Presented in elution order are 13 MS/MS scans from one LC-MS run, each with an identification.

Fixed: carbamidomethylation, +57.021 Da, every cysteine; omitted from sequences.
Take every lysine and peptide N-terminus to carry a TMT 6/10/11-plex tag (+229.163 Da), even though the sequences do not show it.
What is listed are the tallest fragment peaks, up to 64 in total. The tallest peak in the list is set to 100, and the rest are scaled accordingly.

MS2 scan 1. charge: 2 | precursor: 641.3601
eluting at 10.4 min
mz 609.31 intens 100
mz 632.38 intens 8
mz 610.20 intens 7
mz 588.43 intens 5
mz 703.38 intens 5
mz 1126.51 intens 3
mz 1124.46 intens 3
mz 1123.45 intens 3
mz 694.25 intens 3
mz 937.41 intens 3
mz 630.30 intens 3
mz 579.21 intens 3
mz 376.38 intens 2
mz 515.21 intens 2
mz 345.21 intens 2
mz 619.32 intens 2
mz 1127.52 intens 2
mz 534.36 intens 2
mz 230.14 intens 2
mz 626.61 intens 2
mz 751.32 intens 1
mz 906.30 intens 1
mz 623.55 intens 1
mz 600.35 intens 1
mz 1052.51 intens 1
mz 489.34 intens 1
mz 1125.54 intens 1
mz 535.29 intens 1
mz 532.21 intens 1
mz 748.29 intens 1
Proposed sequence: SM(+15.99)DDVIK (90%)
Peaks accounted for:
  376.38 y1
  489.34 y2
  588.43 y3
  703.38 y4
  579.21 b3
  694.25 b4
  632.38 parent-H2O++

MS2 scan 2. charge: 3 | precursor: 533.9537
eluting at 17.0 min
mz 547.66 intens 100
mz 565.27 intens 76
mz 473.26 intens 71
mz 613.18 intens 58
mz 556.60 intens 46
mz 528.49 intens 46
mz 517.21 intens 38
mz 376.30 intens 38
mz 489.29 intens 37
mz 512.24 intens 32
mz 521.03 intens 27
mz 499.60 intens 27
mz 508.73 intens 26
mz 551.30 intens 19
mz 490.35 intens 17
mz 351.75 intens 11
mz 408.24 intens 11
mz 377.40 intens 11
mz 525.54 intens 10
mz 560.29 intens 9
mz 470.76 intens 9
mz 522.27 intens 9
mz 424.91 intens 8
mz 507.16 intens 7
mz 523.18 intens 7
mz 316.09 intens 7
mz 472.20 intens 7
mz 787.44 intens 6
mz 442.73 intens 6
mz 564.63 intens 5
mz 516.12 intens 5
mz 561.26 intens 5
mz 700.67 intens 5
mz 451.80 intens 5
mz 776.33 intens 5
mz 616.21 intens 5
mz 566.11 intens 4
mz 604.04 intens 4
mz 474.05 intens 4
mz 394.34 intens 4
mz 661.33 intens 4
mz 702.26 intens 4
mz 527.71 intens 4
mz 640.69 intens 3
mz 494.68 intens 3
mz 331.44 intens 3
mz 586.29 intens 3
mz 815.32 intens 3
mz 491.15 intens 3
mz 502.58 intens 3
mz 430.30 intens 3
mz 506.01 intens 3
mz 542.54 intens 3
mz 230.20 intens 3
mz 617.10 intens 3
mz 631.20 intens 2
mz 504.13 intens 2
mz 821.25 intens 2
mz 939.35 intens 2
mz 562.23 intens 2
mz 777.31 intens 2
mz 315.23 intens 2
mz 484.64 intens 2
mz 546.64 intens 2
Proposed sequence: ADAECYTALK (90%)
Peaks accounted for:
  376.30 y1
  489.29 y2
  560.29 y3
  661.33 y4
  616.21 b4
  776.33 b5
  939.35 b6
  521.03 b7++
  556.60 b8++
  613.18 b9++
  377.40 y1 isotope
  777.31 b5 isotope

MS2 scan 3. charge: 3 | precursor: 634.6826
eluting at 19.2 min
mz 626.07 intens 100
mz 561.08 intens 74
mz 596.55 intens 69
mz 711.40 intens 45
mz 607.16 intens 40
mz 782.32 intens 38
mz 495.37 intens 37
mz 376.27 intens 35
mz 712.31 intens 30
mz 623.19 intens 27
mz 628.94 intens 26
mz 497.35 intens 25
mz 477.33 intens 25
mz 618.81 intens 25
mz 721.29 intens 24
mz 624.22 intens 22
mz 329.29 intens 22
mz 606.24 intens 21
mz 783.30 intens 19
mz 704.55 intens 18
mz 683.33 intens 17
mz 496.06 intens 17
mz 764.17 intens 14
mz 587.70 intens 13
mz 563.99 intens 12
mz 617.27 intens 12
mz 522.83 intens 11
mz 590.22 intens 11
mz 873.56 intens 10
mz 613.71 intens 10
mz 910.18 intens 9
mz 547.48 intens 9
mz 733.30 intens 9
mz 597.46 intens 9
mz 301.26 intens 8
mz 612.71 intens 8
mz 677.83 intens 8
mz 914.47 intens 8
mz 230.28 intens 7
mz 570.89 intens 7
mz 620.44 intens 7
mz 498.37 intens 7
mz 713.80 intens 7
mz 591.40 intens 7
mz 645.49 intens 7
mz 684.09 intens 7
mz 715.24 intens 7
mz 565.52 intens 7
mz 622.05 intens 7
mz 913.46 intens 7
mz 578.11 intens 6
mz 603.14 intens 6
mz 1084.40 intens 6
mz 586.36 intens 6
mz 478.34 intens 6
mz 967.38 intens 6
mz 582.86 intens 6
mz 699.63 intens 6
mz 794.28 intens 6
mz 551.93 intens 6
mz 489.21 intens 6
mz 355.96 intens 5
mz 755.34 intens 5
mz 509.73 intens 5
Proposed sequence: VPAHPSGNMASFTK (99%)
Peaks accounted for:
  376.27 y1
  477.33 y2
  711.40 y4
  782.32 y5
  913.46 y6
  586.36 y9++
  329.29 b1
  497.35 b3
  495.37 b8++
  561.08 b9++
  596.55 b10++
  764.17 b13++
  551.93 b9-H2O++
  704.55 b12-H2O++
  301.26 a1
  628.94 parent-H2O+++
  478.34 y2 isotope
  498.37 b3 isotope
  783.30 y5 isotope

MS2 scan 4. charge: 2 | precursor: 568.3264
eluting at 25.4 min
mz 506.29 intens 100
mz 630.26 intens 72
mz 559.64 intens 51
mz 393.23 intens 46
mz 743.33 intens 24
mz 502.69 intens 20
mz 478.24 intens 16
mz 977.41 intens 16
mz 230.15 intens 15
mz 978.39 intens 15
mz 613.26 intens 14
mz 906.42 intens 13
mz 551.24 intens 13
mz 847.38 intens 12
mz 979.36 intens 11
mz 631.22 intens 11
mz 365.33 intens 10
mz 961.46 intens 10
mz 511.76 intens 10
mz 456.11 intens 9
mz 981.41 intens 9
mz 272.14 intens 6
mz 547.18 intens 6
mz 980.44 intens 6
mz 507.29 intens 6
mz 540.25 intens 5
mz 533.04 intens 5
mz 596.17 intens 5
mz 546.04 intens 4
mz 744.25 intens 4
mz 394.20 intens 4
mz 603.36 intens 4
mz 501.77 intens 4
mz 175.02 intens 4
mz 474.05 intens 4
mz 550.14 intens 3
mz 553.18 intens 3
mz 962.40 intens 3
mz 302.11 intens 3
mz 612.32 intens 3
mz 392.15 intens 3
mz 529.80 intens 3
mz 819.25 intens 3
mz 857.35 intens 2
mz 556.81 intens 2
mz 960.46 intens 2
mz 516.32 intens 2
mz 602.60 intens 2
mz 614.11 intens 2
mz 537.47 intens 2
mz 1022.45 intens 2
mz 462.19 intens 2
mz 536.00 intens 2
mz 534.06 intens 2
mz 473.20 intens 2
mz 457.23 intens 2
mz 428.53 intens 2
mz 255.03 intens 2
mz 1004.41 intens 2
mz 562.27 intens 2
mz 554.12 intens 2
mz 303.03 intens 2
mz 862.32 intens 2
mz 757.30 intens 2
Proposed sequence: YIPPFNR (95%)
Peaks accounted for:
  175.02 y1
  630.26 y5
  743.33 y6
  393.23 b1
  506.29 b2
  603.36 b3
  847.38 b5
  961.46 b6
  272.14 y2-NH3
  612.32 y5-H2O
  613.26 y5-NH3
  478.24 a2
  559.64 parent-H2O++
  394.20 b1 isotope
  507.29 b2 isotope
  614.11 y5-NH3 isotope
  631.22 y5 isotope
  744.25 y6 isotope
  962.40 b6 isotope

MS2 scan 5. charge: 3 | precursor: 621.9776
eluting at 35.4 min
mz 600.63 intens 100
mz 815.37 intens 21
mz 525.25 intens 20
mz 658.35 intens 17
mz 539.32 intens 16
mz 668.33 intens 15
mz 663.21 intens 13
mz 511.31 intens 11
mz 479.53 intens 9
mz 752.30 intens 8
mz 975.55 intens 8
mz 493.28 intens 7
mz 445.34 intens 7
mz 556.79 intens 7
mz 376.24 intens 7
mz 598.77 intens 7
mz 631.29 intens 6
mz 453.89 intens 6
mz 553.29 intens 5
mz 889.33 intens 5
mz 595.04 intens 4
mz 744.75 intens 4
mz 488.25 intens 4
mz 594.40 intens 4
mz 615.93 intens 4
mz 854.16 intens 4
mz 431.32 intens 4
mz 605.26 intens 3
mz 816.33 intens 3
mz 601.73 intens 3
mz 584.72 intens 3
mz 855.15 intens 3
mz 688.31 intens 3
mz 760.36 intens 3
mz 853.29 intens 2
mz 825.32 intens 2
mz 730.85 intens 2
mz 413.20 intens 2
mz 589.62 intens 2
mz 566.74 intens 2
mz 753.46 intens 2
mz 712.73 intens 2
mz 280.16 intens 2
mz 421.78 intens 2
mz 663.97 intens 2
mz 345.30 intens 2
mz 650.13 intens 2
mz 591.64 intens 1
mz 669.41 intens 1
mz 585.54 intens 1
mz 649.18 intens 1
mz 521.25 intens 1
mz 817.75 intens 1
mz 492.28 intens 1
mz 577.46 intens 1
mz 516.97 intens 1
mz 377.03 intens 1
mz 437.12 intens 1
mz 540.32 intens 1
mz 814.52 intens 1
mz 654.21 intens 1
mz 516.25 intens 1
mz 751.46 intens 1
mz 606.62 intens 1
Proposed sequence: DFIM(+15.99)HCFEYK (99%)
Peaks accounted for:
  376.24 y1
  539.32 y2
  668.33 y3
  815.37 y4
  975.55 y5
  488.25 y5++
  556.79 y6++
  760.36 y9++
  605.26 b3
  752.30 b4
  889.33 b5
  445.34 b5++
  525.25 b6++
  598.77 b7++
  663.21 b8++
  744.75 b9++
  479.53 y5-H2O++ or y5-NH3++
  540.32 y2 isotope
  669.41 y3 isotope
  753.46 b4 isotope
  816.33 y4 isotope

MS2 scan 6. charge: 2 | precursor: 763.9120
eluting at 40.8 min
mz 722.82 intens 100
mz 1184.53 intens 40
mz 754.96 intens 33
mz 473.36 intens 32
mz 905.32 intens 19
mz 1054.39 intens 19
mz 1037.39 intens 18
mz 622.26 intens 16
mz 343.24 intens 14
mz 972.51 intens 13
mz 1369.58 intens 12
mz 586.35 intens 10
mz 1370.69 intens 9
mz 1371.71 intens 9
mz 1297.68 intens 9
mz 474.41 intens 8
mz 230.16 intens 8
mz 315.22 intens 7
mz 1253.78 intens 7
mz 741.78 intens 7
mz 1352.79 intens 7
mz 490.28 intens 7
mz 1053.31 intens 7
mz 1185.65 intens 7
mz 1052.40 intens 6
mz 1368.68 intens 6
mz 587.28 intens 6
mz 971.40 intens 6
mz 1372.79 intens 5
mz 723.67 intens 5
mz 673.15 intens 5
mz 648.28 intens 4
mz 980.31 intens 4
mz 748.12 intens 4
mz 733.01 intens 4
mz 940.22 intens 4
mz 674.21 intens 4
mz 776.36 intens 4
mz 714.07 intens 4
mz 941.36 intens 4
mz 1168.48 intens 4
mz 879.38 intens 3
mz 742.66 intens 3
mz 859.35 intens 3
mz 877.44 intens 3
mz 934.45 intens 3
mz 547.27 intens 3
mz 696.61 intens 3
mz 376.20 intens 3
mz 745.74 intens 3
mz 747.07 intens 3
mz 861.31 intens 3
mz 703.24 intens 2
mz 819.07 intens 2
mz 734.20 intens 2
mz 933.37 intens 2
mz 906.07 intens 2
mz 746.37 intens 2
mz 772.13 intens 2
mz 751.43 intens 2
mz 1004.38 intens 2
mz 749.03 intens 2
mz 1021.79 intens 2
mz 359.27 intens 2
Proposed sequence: IFGTQEFSNVR (99%)
Peaks accounted for:
  622.26 y5
  751.43 y6
  376.20 y6++
  879.38 y7
  980.31 y8
  1037.39 y9
  1184.53 y10
  343.24 b1
  490.28 b2
  547.27 b3
  648.28 b4
  776.36 b5
  905.32 b6
  1052.40 b7
  1253.78 b9
  1352.79 b10
  861.31 y7-H2O
  315.22 a1
  877.44 a6
  754.96 parent-H2O++
  1185.65 y10 isotope

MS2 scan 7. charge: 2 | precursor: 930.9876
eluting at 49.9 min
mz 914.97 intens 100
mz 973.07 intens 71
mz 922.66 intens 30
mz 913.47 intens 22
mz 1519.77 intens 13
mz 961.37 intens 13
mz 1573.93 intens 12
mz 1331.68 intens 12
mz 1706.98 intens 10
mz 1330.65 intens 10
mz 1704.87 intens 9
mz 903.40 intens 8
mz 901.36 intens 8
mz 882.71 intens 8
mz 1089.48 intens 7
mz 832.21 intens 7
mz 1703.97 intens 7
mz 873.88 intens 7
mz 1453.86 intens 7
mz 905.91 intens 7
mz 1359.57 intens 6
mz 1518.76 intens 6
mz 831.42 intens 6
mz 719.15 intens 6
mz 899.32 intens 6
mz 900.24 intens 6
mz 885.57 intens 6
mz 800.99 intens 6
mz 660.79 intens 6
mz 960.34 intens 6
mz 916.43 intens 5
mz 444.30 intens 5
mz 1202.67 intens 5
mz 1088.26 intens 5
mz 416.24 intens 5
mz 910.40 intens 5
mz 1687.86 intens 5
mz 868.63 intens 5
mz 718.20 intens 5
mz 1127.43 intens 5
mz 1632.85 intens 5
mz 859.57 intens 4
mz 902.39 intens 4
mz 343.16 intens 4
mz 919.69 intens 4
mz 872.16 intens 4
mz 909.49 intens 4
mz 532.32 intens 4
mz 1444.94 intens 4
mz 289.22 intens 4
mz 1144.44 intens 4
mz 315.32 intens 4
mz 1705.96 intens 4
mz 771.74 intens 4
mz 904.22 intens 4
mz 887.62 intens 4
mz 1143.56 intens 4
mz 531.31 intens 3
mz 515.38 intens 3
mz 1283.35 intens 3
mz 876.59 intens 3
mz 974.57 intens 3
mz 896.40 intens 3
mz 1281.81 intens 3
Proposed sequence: LCSQLEQLELENR (90%)
Peaks accounted for:
  289.22 y2
  531.31 y4
  901.36 y7
  1143.56 y9
  1518.76 y12
  343.16 b1
  718.20 b4
  831.42 b5
  960.34 b6
  1330.65 b9
  315.32 a1
  902.39 y7 isotope

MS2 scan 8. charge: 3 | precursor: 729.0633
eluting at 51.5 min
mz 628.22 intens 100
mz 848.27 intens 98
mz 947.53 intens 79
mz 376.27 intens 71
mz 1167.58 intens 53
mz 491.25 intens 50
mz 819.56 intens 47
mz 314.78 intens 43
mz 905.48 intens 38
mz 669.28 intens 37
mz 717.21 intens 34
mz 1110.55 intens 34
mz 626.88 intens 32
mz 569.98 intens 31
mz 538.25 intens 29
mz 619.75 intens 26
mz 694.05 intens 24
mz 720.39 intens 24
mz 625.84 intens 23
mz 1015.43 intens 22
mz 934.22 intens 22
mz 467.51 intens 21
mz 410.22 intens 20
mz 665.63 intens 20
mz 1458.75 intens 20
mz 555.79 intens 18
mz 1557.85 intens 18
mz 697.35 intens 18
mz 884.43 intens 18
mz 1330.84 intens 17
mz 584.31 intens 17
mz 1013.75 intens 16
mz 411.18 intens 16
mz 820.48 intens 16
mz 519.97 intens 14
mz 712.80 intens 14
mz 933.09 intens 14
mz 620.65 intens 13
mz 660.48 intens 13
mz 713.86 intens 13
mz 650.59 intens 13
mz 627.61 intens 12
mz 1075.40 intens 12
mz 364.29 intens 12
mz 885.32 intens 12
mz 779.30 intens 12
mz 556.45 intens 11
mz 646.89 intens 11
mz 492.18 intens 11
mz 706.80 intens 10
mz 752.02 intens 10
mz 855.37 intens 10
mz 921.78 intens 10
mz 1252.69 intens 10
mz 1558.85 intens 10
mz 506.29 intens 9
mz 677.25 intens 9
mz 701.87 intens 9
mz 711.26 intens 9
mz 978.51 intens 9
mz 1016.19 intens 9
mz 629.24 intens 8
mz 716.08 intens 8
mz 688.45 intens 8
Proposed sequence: LYNLDVYGYQVHDK (99%)
Peaks accounted for:
  376.27 y1
  491.25 y2
  628.22 y3
  314.78 y3++
  364.29 y4++
  855.37 y5
  1075.40 y7
  538.25 y7++
  619.75 y8++
  669.28 y9++
  921.78 y13++
  506.29 b2
  947.53 b6
  1110.55 b7
  555.79 b7++
  1167.58 b8
  584.31 b8++
  1458.75 b10
  1557.85 b11
  779.30 b11++
  848.27 b12++
  905.48 b13++
  660.48 y9-H2O++
  492.18 y2 isotope
  629.24 y3 isotope
  1558.85 b11 isotope

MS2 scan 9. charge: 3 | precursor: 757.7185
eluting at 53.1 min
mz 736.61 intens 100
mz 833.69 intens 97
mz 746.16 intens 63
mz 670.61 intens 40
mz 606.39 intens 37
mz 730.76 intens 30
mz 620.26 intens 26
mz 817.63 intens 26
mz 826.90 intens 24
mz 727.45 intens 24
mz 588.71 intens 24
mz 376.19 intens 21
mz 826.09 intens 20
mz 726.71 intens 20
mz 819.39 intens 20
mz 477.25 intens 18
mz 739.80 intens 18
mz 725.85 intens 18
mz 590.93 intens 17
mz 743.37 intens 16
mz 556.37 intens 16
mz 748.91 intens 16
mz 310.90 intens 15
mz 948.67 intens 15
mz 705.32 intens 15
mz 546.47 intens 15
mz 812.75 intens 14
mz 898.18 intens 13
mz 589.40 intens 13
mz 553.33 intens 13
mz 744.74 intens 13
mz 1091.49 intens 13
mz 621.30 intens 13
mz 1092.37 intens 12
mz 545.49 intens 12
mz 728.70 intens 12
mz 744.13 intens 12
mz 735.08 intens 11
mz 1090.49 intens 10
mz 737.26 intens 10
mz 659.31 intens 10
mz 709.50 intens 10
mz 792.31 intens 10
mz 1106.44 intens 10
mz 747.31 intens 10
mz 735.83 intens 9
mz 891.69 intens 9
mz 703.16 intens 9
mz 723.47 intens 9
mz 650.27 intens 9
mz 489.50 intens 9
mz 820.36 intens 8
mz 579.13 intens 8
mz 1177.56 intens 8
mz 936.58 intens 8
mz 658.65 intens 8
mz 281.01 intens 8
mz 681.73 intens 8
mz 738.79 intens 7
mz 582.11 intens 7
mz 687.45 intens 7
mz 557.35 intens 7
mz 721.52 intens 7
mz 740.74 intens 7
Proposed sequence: SMPCADDVAYINVETK (90%)
Peaks accounted for:
  376.19 y1
  477.25 y2
  606.39 y3
  705.32 y4
  819.39 y5
  553.33 b8++
  588.71 b9++
  670.61 b10++
  726.71 b11++
  833.69 b13++
  898.18 b14++
  948.67 b15++
  687.45 y4-H2O
  681.73 y10-H2O++
  820.36 y5 isotope

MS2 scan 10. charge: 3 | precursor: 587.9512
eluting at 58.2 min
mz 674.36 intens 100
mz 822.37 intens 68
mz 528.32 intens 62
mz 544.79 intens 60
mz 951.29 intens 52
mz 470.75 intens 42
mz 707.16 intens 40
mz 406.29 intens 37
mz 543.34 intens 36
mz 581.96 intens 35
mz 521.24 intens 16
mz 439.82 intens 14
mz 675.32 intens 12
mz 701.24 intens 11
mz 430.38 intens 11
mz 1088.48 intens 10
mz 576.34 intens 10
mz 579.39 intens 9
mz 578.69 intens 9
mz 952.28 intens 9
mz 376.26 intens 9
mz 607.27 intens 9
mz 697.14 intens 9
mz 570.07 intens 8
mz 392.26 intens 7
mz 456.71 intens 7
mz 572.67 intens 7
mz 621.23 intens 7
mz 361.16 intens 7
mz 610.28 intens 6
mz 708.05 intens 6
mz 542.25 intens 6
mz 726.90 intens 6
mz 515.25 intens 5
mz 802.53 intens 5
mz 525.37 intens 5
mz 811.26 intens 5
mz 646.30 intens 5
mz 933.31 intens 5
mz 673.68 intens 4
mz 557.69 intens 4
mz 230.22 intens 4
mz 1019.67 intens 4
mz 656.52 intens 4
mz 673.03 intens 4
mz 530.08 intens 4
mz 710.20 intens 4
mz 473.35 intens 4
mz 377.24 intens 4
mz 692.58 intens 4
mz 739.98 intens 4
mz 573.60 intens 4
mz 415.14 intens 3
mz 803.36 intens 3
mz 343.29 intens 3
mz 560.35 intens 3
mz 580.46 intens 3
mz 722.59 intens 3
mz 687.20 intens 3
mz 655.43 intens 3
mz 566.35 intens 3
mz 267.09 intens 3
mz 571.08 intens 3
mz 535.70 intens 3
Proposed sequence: ISIMHEDWCWR (99%)
Peaks accounted for:
  361.16 y2
  521.24 y3
  707.16 y4
  822.37 y5
  951.29 y6
  1088.48 y7
  544.79 y7++
  610.28 y8++
  710.20 y10++
  343.29 b1
  430.38 b2
  543.34 b3
  674.36 b4
  406.29 b5++
  470.75 b6++
  528.32 b7++
  933.31 y6-H2O
  525.37 b3-H2O
  701.24 b9++ or y10-H2O++
  581.96 parent-H2O+++
  675.32 b4 isotope
  708.05 y4 isotope
  952.28 y6 isotope

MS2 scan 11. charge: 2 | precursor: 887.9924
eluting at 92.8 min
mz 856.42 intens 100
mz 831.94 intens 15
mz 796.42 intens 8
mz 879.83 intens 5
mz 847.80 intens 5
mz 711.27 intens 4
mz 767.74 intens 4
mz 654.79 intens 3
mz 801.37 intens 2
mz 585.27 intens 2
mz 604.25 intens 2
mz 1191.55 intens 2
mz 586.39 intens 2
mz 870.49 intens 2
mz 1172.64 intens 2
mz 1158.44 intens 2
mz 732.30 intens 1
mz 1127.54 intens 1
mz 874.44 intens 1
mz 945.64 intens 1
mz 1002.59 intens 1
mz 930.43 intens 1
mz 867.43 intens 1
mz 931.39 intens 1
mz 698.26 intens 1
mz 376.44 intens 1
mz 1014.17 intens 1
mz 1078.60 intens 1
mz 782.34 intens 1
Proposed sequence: NMEQVVM(+15.99)IPSLLR (90%)
Peaks accounted for:
  585.27 y5
  930.43 b6

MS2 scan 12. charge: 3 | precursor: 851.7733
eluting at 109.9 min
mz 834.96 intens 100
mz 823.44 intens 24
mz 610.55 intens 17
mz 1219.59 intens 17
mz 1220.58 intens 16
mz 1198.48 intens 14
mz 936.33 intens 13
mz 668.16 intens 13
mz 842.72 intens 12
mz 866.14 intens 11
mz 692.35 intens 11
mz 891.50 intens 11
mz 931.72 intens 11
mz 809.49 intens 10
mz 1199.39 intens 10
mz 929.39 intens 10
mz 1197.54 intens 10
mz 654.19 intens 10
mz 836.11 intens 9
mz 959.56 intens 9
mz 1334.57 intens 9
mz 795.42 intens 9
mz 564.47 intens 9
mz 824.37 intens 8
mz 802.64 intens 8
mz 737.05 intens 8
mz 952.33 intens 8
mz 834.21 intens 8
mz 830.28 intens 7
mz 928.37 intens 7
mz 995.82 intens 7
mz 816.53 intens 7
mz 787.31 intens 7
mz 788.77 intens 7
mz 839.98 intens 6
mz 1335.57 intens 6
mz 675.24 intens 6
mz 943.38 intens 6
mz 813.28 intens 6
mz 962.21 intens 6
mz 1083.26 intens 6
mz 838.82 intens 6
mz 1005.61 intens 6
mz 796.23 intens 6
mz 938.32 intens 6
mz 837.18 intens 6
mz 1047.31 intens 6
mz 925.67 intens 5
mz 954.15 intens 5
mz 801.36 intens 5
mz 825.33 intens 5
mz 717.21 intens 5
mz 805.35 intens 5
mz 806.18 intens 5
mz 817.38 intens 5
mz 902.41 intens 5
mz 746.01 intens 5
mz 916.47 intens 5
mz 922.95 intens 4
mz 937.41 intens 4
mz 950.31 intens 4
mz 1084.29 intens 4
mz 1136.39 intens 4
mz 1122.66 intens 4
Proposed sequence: MTITEFMNHPWIMQSTK (99%)
Peaks accounted for:
  692.35 y4
  823.44 y5
  1122.66 y7
  1219.59 y8
  610.55 y8++
  801.36 y11++
  1197.54 b8
  1334.57 b9
  668.16 b9++
  809.49 b11++
  931.72 b13++
  866.14 b12++ or y12-H2O++
  824.37 y5 isotope
  1220.58 y8 isotope
  1335.57 b9 isotope

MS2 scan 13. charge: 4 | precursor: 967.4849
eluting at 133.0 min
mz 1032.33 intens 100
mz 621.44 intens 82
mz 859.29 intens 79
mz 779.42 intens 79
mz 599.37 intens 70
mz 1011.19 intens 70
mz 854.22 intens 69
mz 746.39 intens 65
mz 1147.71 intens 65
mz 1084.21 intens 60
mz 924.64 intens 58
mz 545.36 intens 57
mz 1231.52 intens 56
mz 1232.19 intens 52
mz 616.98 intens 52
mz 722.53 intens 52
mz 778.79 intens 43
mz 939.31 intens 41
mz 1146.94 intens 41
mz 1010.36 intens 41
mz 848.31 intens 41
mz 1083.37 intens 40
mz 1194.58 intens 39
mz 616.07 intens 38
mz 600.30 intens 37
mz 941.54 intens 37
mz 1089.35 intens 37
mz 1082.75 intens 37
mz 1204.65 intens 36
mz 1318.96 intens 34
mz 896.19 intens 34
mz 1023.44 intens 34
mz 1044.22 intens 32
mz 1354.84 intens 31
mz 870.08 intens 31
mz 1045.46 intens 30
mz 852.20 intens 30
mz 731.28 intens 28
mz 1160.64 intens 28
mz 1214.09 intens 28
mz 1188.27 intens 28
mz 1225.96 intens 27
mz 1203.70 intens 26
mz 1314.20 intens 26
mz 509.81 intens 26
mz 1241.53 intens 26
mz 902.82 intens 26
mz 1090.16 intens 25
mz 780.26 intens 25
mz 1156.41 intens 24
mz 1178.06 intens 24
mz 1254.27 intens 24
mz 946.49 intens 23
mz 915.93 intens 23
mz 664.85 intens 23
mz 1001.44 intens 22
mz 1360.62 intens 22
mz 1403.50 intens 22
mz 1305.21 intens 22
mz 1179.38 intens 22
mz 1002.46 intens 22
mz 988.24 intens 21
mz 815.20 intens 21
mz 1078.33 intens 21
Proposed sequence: ADSSEELGAAAETLETQSGSFLDSPVGNQFPTLIR (99%)
Peaks accounted for:
  599.37 y5
  746.39 y6
  1241.53 y11
  664.85 y12++
  924.64 y17++
  1032.33 y19++
  1254.27 y23++
  1318.96 y24++
  848.31 b6
  509.81 b8++
  1089.35 b9
  1160.64 b10
  1231.52 b11
  1360.62 b12
  1010.36 b18++
  1156.41 b21++
  1001.44 b18-H2O++ or b8-NH3
  1082.75 y20++ or b20++
  1146.94 y21++ or b21-H2O++
  1203.70 y22++ or b22-H2O++
  1090.16 b9 isotope

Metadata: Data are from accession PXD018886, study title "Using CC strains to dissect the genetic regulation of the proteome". Species of origin: Mus musculus. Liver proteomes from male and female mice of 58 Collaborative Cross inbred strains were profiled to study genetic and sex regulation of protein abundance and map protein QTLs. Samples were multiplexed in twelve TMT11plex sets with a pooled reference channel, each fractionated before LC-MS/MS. Cleavage enzyme: trypsin. Instrument: Orbitrap Fusion Lumos (fragmentation by CID). The fragment scans are low resolution (about ±0.5 m/z).